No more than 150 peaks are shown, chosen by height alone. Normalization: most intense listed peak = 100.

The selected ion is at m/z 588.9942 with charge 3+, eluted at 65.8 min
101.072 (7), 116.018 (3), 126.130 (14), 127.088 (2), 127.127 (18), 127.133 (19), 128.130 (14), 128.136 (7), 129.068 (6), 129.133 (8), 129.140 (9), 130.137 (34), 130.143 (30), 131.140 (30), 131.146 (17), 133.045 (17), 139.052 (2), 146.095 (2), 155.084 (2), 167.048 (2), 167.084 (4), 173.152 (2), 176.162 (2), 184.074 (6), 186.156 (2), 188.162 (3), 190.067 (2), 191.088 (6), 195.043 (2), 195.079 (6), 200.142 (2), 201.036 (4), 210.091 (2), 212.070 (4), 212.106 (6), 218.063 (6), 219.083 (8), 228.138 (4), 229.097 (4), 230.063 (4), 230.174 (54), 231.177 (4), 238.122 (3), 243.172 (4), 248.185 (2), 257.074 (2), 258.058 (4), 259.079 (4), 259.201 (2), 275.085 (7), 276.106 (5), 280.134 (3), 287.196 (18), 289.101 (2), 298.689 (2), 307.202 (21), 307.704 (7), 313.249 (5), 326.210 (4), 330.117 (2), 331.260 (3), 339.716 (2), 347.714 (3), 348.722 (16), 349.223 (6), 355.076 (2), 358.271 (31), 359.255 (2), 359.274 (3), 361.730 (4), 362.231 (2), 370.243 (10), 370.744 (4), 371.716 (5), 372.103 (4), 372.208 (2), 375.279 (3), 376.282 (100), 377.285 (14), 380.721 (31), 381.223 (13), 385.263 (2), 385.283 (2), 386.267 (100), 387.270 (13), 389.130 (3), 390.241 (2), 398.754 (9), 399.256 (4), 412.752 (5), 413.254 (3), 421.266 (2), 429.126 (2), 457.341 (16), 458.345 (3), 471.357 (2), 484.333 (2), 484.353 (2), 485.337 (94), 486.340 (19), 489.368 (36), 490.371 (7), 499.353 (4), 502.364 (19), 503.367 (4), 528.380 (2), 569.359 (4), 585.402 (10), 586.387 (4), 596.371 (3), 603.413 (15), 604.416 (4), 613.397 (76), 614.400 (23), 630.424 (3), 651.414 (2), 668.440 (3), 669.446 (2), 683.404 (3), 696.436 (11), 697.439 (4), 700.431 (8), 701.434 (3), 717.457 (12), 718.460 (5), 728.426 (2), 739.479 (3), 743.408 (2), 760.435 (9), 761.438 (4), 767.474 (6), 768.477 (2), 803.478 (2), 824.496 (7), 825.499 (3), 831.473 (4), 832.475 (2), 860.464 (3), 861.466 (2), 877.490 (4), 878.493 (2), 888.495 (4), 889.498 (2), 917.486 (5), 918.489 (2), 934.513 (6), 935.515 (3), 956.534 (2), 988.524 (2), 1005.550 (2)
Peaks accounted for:
376.282,y1
489.368,y2
603.413,y3
717.457,y4
877.490,y5
934.513,y6
1005.550,y7
287.196,b1
386.267,b2
485.337,b3
613.397,b4
760.435,b5
831.473,b6
888.495,b7
359.255,y1-NH3
471.357,y2-H2O
585.402,y3-H2O
586.387,y3-NH3
700.431,y4-NH3
860.464,y5-NH3
917.486,y6-NH3
988.524,y7-NH3
596.371,b4-NH3
696.436,b5-CH4SO
743.408,b5-NH3
767.474,b6-CH4SO
824.496,b7-CH4SO
259.201,a1
358.271,a2
457.341,a3
803.478,a6
129.068,AG internal
190.067,GC(+57.02)-CO internal
191.088,M(+15.99)A-CO internal
200.142,VQ-CO internal
218.063,GC(+57.02) internal
219.083,M(+15.99)A internal
228.138,VQ internal
229.097,NN internal
275.085,C(+57.02)N internal
276.106,QM(+15.99) internal
289.101,AGC(+57.02) internal
389.130,C(+57.02)NN internal
101.072,Q immonium
133.045,C(cam) immonium
230.174,whole tag
126.130,reporter
127.127,reporter
127.133,reporter
128.130,reporter
128.136,reporter
129.133,reporter
129.140,reporter
130.137,reporter
130.143,reporter
131.140,reporter
131.146,reporter
231.177,whole tag isotope
359.274,a2 isotope
377.285,y1 isotope
387.270,b2 isotope
458.345,a3 isotope
486.340,b3 isotope
490.371,y2 isotope
604.416,y3 isotope
614.400,b4 isotope
697.439,b5-CH4SO isotope
701.434,y4-NH3 isotope
718.460,y4 isotope
761.438,b5 isotope
768.477,b6-CH4SO isotope
825.499,b7-CH4SO isotope
832.475,b6 isotope
861.466,y5-NH3 isotope
878.493,y5 isotope
889.498,b7 isotope
918.489,y6-NH3 isotope
935.515,y6 isotope
Putative peptide: (+229.16)-GVVQM(+15.99)AGC(+57.02)NNLK(+229.16) (99%)
Molecular formula: C68[13C]8H131N19[15N]2O22S2 | Calculated monoisotopic mass: 1763.9428 Da | Precursor mass error: +10.2 ppm | Bond coverage: 11 of 11 | Protein: Carbon monoxide dehydrogenase (Dhaf_2798, B8FXA3) | Location: 460-471 | Stretches of unproven order: none

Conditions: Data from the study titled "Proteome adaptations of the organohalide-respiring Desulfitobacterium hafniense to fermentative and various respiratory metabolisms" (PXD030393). Sample species: Desulfitobacterium hafniense DCB-2. Sample conditions: strain: DCB-2; material: cells; extract: OFF-Gel peptide fraction; fraction: 12. The enzyme used for digestion was trypsin. The mass spectrometer used was Orbitrap Fusion Lumos, with HCD as the fragmentation method.